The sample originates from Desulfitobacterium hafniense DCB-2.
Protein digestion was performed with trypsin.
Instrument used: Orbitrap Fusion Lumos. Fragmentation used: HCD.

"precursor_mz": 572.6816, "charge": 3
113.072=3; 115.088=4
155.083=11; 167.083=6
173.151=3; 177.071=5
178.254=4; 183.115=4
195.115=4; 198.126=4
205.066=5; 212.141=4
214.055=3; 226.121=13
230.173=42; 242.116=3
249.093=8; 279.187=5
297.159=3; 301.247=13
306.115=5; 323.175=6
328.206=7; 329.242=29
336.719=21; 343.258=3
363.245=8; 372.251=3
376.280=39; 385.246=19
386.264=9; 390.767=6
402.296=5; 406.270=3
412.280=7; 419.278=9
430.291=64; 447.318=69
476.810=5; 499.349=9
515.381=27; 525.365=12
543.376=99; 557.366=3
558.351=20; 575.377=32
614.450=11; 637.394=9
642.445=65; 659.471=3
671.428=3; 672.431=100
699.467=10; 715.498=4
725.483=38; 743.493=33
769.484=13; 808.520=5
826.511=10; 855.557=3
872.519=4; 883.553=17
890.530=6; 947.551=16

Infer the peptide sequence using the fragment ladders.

Since the precursor at m/z 572.6816 has charge 3+, its neutral mass is 1715.023 Da.

Reading from the C-terminal end, the y series starts at water plus a proton (19.018):
y1 376.280: +357.262 = K(+229.16)
y2 447.318: +71.038 = A
y3 575.377: +128.059 = Q
y4 672.431: +97.054 = P
y5 769.484: +97.053 = P
y6 826.511: +57.027 = G
Last y ion to whole peptide (MH+): 889.52 = a gap (residues unknown)

b ions in order from the N-terminus, measured from a proton (1.007):
b1 329.242: +328.235 = V with the terminal +229.16
b2 430.291: +101.049 = T
b3 543.376: +113.085 = L/I
b4 642.445: +99.069 = V
b5 743.493: +101.048 = T
b6 890.530: +147.037 = M(+15.99)
b7 947.551: +57.021 = G

[TMT6plex]-VTIVTM[Oxidation]GPPQAK[TMT6plex], calculated mass 1715.006 Da, is the peptide that was matched. These steps cannot tell L from I.

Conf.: secure, 99%
Ion assignments: 376.280 y1; 447.318 y2; 575.377 y3; 672.431 y4; 336.719 y4(2+); 769.484 y5; 385.246 y5(2+); 826.511 y6; 329.242 b1; 430.291 b2; 543.376 b3; 642.445 b4; 743.493 b5; 890.530 b6; 947.551 b7; 557.366 y3-H2O; 558.351 y3-NH3; 328.206 y4-NH3(2+); 412.280 b2-H2O; 525.365 b3-H2O; 725.483 b5-H2O; 872.519 b6-H2O; 883.553 b7-CH4SO; 301.247 a1; 402.296 a2; 515.381 a3; 614.450 a4; 715.498 a5; 155.083 internal GP; 177.071 internal M[Oxidation]G-CO; 195.115 internal PP; 198.126 internal PQ-CO; 205.066 internal M[Oxidation]G; 226.121 internal PQ; 249.093 internal TM[Oxidation]; 297.159 internal PQA; 306.115 internal TM[Oxidation]G; 323.175 internal PPQ; 230.173 tag ion